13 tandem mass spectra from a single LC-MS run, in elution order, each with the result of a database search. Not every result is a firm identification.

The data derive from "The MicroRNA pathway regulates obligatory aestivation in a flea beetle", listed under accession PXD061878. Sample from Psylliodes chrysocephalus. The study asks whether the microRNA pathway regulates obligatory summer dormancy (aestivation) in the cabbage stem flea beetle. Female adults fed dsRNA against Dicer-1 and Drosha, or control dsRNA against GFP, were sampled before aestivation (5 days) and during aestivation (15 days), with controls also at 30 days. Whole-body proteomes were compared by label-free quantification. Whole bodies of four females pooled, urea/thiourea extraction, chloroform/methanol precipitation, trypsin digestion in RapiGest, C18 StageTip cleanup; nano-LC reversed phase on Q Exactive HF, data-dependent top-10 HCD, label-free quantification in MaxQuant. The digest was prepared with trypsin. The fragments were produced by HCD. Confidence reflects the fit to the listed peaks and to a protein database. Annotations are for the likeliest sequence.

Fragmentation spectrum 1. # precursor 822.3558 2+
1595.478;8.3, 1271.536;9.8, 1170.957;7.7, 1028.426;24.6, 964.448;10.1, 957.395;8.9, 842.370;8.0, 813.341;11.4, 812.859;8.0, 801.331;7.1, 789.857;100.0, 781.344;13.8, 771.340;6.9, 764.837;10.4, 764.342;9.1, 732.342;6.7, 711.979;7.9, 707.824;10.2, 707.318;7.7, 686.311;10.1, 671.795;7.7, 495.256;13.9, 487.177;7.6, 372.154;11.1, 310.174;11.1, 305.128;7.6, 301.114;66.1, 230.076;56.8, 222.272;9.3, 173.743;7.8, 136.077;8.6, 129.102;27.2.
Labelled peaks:
y1-H2O 129.102
Y immonium 136.077
b2 230.076
b3 301.114
y2 310.174
b4 372.154
b5 487.177
y4 495.256
y12²⁺ 671.795
b7 686.311
y13²⁺ 707.318
y13²⁺ M+1 707.824
y14-CH4SO²⁺ 732.342
y14²⁺ 764.342
y14²⁺ M+1 764.837
y6 771.340
precursor-CH4SO²⁺ 789.857
b8 801.331
precursor-H2O²⁺ 812.859
precursor-NH3²⁺ 813.341
y7 842.370
y8 957.395
y9 1028.426
y11 1271.536
Leading candidate: DNAADKADAM[+15.9949]EGQYK picked at isotope +1
Chance of being right: 0.99
Share of listed intensity explained: 86% | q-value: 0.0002 | Protein match: Tropomyosin (PSYICH_LOCUS13360, A0A9P0GJV2) | Position in protein: 16-30

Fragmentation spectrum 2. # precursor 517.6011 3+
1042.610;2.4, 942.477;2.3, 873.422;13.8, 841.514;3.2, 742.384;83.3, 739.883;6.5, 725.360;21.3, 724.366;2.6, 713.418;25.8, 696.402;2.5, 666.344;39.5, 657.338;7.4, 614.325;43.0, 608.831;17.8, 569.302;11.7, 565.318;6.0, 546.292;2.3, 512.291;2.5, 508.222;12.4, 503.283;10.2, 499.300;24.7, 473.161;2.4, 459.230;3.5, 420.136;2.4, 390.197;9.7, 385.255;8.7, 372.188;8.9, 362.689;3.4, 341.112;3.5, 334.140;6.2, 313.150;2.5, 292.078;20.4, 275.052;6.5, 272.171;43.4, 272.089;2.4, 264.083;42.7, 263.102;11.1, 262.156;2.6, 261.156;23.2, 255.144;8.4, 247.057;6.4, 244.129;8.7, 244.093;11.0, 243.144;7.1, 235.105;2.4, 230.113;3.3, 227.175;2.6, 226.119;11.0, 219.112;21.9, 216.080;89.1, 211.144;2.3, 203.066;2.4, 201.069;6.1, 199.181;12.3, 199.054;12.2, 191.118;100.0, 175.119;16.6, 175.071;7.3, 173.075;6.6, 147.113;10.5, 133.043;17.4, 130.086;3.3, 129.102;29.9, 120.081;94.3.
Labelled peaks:
F immonium 120.081
y1-H2O 129.102
y1-NH3 130.086
y1 147.113
a2 191.118
b2 219.112
y2-H2O 243.144
y2-NH3 244.129
y2 261.156
b3 334.140
y3-H2O 372.188
y3 390.197
y4 503.283
y10²⁺ 565.318
y11²⁺ 608.831
y12-H2O²⁺ 657.338
y12²⁺ 666.344
y6 713.418
y13²⁺ 739.883
y7 841.514
Leading candidate: AFDSSSNKPIIENK picked at isotope +1
Chance of being right: 0.99
Share of listed intensity explained: 42% | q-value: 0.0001 | Protein match: NIF3-like protein 1 (PSYICH_LOCUS12375, A0A9P0GGH0) | Position in protein: 153-166

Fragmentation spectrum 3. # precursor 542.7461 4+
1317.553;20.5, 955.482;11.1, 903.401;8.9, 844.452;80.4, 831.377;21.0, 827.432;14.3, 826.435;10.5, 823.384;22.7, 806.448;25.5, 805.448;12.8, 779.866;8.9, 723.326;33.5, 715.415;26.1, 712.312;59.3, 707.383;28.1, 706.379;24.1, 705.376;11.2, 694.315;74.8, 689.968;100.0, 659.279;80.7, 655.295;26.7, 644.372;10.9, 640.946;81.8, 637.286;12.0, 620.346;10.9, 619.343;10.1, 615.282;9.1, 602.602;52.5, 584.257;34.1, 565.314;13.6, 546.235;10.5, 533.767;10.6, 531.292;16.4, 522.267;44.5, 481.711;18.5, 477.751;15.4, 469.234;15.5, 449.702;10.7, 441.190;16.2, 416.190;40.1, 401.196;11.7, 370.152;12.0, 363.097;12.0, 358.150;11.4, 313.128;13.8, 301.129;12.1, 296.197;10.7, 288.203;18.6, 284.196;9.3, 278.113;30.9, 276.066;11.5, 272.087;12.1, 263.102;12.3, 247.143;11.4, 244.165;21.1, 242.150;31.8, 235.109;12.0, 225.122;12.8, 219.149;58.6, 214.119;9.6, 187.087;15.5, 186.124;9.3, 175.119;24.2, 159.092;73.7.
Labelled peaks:
y1 175.119
a2 219.149
int. FD-CO 235.109
b2 247.143
int. FD 263.102
int. DC[+57.0215] 276.066
int. DC[+57.0215]S 363.097
y7²⁺ 416.190
y8²⁺ 481.711
y4 522.267
y9²⁺ 546.235
y15³⁺ 602.602
y16³⁺ 640.946
y11²⁺ 659.279
y17³⁺ 689.968
y6 694.315
y12²⁺ 723.326
y13²⁺ 779.866
y14²⁺ 823.384
y7 831.377
y15²⁺ 903.401
y11 1317.553
Leading candidate: VFDC[+57.0215]SLKPEEMHGDSPYR picked at isotope +1
Chance of being right: 0.99
Share of listed intensity explained: 48% | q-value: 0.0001 | Protein match: Calreticulin (PSYICH_LOCUS3617, A0A9P0CJQ3) | Position in protein: 111-128

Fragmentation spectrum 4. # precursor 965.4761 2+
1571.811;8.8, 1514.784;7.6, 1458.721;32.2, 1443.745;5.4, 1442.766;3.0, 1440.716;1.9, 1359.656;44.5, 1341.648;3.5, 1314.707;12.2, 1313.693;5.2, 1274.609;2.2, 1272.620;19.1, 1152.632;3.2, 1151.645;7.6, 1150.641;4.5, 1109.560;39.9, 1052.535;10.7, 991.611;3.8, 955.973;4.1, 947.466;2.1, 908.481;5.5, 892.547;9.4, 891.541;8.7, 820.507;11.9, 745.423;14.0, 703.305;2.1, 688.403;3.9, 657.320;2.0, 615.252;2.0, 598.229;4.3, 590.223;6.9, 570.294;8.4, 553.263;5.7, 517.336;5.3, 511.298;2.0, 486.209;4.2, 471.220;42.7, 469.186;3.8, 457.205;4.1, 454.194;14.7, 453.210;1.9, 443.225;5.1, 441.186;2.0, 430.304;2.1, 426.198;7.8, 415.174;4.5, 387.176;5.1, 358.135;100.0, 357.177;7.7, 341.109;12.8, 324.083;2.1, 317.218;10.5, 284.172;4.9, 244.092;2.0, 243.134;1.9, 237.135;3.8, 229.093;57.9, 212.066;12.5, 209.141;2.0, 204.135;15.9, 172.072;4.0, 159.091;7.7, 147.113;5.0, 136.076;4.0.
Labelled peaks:
Y immonium 136.076
y1 147.113
int. GN 172.072
y2 204.135
b2-NH3 212.066
b2 229.093
int. EI 243.134
int. NE 244.092
y3 317.218
b3-NH3 341.109
int. NEI 357.177
b3 358.135
y4 430.304
a4 443.225
b4-H2O 453.210
b4-NH3 454.194
b4 471.220
y5 517.336
b5-NH3 553.263
b5 570.294
b6 657.320
y7 688.403
y8 745.423
y9 908.481
precursor-H2O²⁺ 955.973
y11 1052.535
y12 1109.560
y13 1272.620
y14-H2O 1341.648
y14 1359.656
y15-H2O 1440.716
y15 1458.721
y16 1571.811
Leading candidate: NNEIVSYGSGYGGNSLLGK picked at isotope +1
Chance of being right: 0.99
Share of listed intensity explained: 77% | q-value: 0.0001 | Protein match: Phosphoenolpyruvate carboxykinase [GTP] (PSYICH_LOCUS2945, A0A9P0G9B7) | Position in protein: 250-268

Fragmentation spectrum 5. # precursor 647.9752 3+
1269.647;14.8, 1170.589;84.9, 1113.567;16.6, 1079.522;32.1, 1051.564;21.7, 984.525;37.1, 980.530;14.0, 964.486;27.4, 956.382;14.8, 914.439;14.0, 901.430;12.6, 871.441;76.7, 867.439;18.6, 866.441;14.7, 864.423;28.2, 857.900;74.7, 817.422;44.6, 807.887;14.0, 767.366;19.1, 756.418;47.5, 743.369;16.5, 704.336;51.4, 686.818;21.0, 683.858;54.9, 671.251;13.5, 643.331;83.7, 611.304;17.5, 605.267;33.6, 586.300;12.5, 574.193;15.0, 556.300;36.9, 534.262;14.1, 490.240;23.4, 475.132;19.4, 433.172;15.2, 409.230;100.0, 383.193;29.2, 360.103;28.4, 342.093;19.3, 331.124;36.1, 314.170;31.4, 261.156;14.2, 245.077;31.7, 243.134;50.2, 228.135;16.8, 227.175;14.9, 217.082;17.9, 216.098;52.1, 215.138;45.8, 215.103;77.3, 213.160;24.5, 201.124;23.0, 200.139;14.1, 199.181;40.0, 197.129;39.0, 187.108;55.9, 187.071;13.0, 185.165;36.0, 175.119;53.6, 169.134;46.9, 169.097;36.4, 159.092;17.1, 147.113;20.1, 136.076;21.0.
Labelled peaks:
y1 175.119
a2 187.108
b2 215.103
int. DED-H2O 342.093
int. DED 360.103
int. PVGE 383.193
y3 409.230
int. DEDD 475.132
y4 556.300
b5 574.193
int. PVGEID 611.304
y5 643.331
b6 671.251
y12²⁺ 683.858
y6 756.418
y7 871.441
b9 956.382
y8 984.525
y9 1113.567
y10 1170.589
y11 1269.647
Leading candidate: VDEDDPVGEIDLSFPHR picked at isotope +2
Chance of being right: 0.99
Share of listed intensity explained: 43% | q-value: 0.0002 | Protein match: Protein kinase domain-containing protein (PSYICH_LOCUS1659, A0A9P0G3C9) | Position in protein: 4-20

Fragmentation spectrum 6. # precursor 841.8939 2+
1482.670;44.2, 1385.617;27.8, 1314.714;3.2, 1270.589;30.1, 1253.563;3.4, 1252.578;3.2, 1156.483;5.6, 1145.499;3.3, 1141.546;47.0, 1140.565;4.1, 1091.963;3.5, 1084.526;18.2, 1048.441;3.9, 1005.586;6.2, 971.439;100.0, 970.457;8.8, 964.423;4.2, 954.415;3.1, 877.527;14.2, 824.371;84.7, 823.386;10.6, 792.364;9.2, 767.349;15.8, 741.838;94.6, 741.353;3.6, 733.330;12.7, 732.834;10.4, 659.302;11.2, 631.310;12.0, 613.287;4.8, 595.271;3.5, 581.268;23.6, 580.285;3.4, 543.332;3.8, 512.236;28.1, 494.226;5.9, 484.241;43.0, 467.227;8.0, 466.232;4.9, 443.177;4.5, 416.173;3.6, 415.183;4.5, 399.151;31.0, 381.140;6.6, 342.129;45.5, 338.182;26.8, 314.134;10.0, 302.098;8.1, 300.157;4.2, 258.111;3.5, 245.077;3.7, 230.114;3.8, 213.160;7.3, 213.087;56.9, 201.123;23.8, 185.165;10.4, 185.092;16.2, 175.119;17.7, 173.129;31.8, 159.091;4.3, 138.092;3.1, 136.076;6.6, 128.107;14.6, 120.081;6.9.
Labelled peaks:
F immonium 120.081
Y immonium 136.076
W immonium 159.091
a2 173.129
y1 175.119
int. PD-CO 185.092
b2 201.123
int. PD 213.087
int. DE 245.077
int. EGL 300.157
int. DEG 302.098
int. TPD 314.134
y2 338.182
int. PDE 342.129
int. PDEG 399.151
int. DEGL 415.183
int. TPDE 443.177
y3 467.227
int. PDEGL 512.236
y4 581.268
int. PDEGLF 659.302
y12-H2O²⁺ 732.834
y12-NH3²⁺ 733.330
y12²⁺ 741.838
y5 767.349
y13²⁺ 792.364
y6 824.371
y7-NH3 954.415
y7 971.439
y8 1084.526
y9 1141.546
y10-H2O 1252.578
y10-NH3 1253.563
y10 1270.589
y11 1385.617
y12 1482.670
Leading candidate: VTPDEGLFGWNQ[+0.9840]YR
Chance of being right: 0.98
Mass error: -0.2 ppm | Share of listed intensity explained: 81% | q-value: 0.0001 | Protein match: Uncharacterized protein (PSYICH_LOCUS1702, A0A9P0CBI3) | Position in protein: 192-205

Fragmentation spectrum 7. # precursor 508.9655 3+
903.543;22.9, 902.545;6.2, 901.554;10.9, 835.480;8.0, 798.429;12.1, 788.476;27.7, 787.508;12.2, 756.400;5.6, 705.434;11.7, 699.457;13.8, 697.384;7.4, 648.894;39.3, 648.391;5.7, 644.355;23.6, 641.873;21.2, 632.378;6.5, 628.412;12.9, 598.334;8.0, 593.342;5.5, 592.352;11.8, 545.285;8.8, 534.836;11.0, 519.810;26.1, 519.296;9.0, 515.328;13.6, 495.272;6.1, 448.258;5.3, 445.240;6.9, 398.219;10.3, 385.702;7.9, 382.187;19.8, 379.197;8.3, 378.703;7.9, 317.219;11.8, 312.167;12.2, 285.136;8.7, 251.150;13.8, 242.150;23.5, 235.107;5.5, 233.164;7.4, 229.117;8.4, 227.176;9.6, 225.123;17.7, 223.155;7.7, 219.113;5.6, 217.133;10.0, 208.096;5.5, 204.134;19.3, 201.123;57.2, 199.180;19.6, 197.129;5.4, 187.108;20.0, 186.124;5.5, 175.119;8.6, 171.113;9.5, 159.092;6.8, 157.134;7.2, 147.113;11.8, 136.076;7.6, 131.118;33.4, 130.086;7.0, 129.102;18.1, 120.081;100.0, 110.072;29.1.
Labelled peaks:
H immonium 110.072
F immonium 120.081
y1-H2O 129.102
y1-NH3 130.086
y1 147.113
int. IG 171.113
y2-H2O 186.124
y2-NH3 187.108
y2 204.134
int. HI-CO 223.155
b2-NH3 225.123
b2 242.150
int. HI 251.150
int. FH 285.136
b5²⁺ 312.167
y3 317.219
int. PFH 382.187
int. FHI 398.219
y4 448.258
int. PFHI 495.272
y5 519.296
y10²⁺ 519.810
y11²⁺ 593.342
y6 632.378
y12²⁺ 641.873
y13-NH3²⁺ 697.384
y8 788.476
y9 901.554
Leading candidate: IQPFHIGVLAMLGK picked at isotope +1
Chance of being right: 0.99
Share of listed intensity explained: 51% | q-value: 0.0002 | Protein match: MoaB/Mog domain-containing protein (PSYICH_LOCUS999, A0A9P0CEH3) | Position in protein: 363-376

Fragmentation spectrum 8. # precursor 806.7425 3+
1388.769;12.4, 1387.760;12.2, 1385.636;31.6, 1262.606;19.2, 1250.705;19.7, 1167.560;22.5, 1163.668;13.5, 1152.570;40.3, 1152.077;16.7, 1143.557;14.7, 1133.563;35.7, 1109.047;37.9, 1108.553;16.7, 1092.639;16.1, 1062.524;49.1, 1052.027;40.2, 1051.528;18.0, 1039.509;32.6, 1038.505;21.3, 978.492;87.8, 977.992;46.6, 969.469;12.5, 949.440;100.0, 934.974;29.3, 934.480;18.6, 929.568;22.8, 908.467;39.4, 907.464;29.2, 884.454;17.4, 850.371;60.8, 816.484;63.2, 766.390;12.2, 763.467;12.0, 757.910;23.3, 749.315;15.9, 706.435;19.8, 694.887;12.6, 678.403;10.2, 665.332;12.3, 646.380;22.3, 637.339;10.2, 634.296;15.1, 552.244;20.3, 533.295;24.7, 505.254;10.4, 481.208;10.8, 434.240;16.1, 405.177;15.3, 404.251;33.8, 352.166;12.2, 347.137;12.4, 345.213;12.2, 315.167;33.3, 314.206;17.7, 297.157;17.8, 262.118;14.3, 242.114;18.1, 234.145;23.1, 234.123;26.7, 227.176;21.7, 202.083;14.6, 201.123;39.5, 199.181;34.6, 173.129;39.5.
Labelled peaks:
a2 173.129
b2 201.123
y2 234.145
b3-H2O 297.157
b3 315.167
y4 404.251
y5 533.295
y6 646.380
y8 816.484
y9 929.568
y17²⁺ 934.480
y17²⁺ M+1 934.974
y18-NH3²⁺ 969.469
y18²⁺ 977.992
y18²⁺ M+1 978.492
y19²⁺ 1051.528
y19²⁺ M+1 1052.027
y10 1092.639
y20²⁺ 1108.553
y20²⁺ M+1 1109.047
y21-NH3²⁺ 1143.557
y21²⁺ 1152.077
y21²⁺ M+1 1152.570
y11 1163.668
y12 1250.705
y13 1387.760
y13 M+1 1388.769
Leading candidate: LSNFSTSYEHSAYIGLLEGLSK picked at isotope +2
Chance of being right: 0.99
Share of listed intensity explained: 47% | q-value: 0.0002 | Protein match: Complement component 1 Q subcomponent-binding protein, mitochondrial (PSYICH_LOCUS7990, A0A9P0CRZ9) | Position in protein: 240-261

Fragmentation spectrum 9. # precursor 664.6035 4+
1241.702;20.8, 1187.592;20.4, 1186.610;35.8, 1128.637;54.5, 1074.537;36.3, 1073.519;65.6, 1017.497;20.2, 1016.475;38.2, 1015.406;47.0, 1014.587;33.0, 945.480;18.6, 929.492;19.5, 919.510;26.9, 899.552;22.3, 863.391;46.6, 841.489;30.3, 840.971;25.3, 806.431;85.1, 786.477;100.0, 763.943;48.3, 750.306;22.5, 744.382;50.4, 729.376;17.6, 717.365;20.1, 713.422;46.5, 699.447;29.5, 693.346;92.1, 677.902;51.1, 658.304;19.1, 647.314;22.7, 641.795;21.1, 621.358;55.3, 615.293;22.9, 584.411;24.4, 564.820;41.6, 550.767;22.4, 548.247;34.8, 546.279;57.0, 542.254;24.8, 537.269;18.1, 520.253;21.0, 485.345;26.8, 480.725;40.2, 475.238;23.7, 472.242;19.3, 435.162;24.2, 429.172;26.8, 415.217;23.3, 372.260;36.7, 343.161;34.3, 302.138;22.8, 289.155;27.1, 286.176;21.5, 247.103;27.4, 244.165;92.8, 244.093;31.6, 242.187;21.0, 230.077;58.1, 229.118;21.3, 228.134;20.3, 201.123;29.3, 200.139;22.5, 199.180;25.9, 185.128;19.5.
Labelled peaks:
b3 230.077
y2 244.165
int. LTA 286.176
int. LND 343.161
y3 372.260
int. LSDV 415.217
b5 429.172
int. IDKD 472.242
y4 485.345
b6 542.254
y10²⁺ 564.820
y5 584.411
b12²⁺ 615.293
y11²⁺ 621.358
b13-H2O²⁺ 641.795
y12²⁺ 677.902
y6 699.447
y13²⁺ 713.422
y14²⁺ 763.943
y7 786.477
y8 899.552
y9 1014.587
y10 1128.637
y11 1241.702
Leading candidate: GGDQAIDKDDLTALLNDLSDVLKPK picked at isotope +1
Chance of being right: 0.99
Share of listed intensity explained: 42% | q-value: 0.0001 | Protein match: Chitinase II/V-like catalytic domain-containing protein (PSYICH_LOCUS5929, A0A9P0GBD7) | Position in protein: 155-179

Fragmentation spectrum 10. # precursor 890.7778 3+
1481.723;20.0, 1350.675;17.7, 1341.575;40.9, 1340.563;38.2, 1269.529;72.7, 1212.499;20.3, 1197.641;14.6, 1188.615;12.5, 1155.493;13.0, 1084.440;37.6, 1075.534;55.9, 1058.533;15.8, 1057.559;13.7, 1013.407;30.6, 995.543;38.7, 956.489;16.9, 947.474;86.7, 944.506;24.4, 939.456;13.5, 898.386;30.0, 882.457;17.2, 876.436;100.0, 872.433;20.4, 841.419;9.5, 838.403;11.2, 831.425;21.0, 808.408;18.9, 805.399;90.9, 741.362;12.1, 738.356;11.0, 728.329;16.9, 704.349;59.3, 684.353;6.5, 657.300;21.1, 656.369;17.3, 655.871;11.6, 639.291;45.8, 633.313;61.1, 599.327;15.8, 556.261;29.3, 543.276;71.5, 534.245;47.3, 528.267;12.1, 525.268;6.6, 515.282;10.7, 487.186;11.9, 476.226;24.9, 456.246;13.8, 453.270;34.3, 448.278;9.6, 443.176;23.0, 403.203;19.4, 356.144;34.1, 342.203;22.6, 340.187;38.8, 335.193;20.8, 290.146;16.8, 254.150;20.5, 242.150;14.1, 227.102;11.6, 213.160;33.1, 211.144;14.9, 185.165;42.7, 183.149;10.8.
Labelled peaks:
a2 185.165
b2 213.160
int. LAG 242.150
y2 290.146
b3 342.203
int. VEIN 456.246
y3 476.226
y4 639.291
b6 684.353
y5 738.356
b7 831.425
y6 898.386
b8 944.506
y7 1013.407
y8 1084.440
y9 1155.493
b11-H2O 1197.641
y10 1212.499
y11 1269.529
y12 1340.563
y12 M+1 1341.575
Leading candidate: IVEINDFLLGTLAGGAADC[+57.0215]VYWDR picked at isotope +2
Chance of being right: 0.99
Share of listed intensity explained: 32% | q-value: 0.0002 | Protein match: Proteasome subunit beta (PSYICH_LOCUS10432, A0A9P0GI51) | Position in protein: 104-127

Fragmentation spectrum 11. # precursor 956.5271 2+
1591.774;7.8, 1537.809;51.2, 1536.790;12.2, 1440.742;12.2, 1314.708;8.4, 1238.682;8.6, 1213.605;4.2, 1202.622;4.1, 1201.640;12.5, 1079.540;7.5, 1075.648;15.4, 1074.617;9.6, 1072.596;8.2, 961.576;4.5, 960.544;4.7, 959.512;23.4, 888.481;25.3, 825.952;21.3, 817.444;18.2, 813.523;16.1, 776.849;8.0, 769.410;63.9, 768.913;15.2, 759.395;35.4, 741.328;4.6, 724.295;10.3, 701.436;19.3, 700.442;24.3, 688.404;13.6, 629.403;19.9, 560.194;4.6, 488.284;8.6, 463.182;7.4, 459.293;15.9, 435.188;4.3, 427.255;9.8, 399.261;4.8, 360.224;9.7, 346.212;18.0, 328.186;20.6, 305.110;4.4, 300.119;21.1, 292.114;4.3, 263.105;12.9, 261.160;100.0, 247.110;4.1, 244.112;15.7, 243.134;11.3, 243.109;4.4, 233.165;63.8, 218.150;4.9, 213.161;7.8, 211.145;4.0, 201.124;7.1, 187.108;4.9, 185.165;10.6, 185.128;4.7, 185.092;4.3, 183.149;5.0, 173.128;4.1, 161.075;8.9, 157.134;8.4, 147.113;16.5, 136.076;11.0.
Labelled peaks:
Y immonium 136.076
y1 147.113
int. IA-CO 157.134
int. LP-CO 183.149
int. PS 185.092
int. IA 185.128
y2-NH3 201.124
int. LP 211.145
y2 218.150
a2 233.165
b2 261.160
int. N[+0.9840]F 263.105
int. PSD 300.119
y4 346.212
y5 459.293
int. PSDY 463.182
y7 629.403
y8 700.442
y15²⁺ 769.410
y9 813.523
y16²⁺ 825.952
y12 1238.682
y14 1440.742
y15 1537.809
Leading candidate: FLLPSDYN[+0.9840]FIAGIIGAAK picked at isotope +1
Chance of being right: 0.80
Other candidates: FLLPSDYNFIAGIIGAAK picked at isotope +2 (0.10)
A deamidated peptide is hard to tell from a heavier isotope of the unmodified one.
Protein match: Carboxylesterase type B domain-containing protein (PSYICH_LOCUS10710, A0A9P0D2I1) | Position in protein: 381-398

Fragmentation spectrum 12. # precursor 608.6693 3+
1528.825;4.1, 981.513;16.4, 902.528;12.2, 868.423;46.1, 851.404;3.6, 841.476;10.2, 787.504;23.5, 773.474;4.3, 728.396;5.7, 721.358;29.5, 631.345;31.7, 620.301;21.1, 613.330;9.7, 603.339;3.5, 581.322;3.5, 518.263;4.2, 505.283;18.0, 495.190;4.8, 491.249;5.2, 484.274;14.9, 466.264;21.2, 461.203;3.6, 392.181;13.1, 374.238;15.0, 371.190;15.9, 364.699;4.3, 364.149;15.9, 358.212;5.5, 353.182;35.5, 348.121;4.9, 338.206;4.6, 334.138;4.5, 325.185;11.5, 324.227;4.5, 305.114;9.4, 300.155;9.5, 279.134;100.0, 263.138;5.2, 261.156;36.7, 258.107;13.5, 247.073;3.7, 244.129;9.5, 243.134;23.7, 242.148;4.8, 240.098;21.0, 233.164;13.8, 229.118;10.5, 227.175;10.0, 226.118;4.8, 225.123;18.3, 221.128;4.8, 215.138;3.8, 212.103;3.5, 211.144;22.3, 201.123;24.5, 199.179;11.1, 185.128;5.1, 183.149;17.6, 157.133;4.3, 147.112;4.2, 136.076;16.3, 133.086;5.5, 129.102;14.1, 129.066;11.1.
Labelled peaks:
y1-H2O 129.102
y1 147.112
int. PL-CO 183.149
int. LL-CO 199.179
int. PL 211.144
int. LL 227.175
b2-H2O 240.098
int. QL 242.148
y2-NH3 244.129
int. DM 247.073
b2 258.107
y2 261.156
int. PLI 324.227
int. TDM 348.121
b3-H2O 353.182
int. LFP 358.212
int. FTD 364.149
b3 371.190
y3 374.238
int. TDML 461.203
b4-H2O 466.264
b4 484.274
y8²⁺ 491.249
int. FTDM 495.190
y4 505.283
b5-H2O 613.330
y5 620.301
b5 631.345
y6 721.358
b6 728.396
b7 841.476
y7-NH3 851.404
y7 868.423
y8 981.513
Leading candidate: EQLLFPLIFTDMLNK picked at isotope +2
Chance of being right: 0.99
Share of listed intensity explained: 58% | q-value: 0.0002 | Protein match: Small ribosomal subunit protein uS9m (PSYICH_LOCUS9284, A0A9P0CYB0) | Position in protein: 305-319

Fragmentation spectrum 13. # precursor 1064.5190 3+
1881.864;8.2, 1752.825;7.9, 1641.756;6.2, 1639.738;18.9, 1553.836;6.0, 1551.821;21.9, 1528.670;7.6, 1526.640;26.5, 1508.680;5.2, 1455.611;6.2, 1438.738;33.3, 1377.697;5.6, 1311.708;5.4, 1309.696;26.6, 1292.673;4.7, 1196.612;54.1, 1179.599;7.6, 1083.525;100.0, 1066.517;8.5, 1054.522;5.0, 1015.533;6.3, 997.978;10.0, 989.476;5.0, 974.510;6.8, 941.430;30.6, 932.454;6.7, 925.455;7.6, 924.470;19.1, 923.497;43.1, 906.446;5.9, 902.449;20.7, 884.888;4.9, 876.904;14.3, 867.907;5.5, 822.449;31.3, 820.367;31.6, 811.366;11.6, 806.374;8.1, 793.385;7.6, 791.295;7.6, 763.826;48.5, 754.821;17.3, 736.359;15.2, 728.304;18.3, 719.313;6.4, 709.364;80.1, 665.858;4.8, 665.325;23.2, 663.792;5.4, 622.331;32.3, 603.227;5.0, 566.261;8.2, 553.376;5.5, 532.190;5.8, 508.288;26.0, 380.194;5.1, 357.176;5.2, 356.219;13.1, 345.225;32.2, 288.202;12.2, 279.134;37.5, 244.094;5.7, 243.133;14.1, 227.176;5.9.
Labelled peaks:
int. II 227.176
b2 243.133
y2 288.202
y3 345.225
int. IIE 356.219
int. DAVA 357.176
b3 380.194
y4 508.288
b5 566.261
y5 622.331
b13²⁺ 663.792
b6 665.325
y6 709.364
b14²⁺ 728.304
b7 736.359
b15-H2O²⁺ 754.821
b15²⁺ 763.826
b8 793.385
b16-H2O²⁺ 811.366
b16²⁺ 820.367
y7 822.449
b17-H2O²⁺ 867.907
b17²⁺ 876.904
y8 923.497
b18²⁺ 941.430
b19²⁺ 997.978
b20²⁺ 1054.522
y9 1083.525
y10 1196.612
y11-NH3 1292.673
y11 1309.696
y12 1438.738
b14 1455.611
b15 1526.640
y13 1551.821
b16 1639.738
b17 1752.825
b18 1881.864
Leading candidate: ELHDAVAGMGTDEEAIIEILC[+57.0215]TLSNYGIR picked at isotope +1
Chance of being right: 0.98
Share of listed intensity explained: 80% | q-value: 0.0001 | Protein match: Annexin (PSYICH_LOCUS8750, A0A9P0GAD9) | Position in protein: 101-129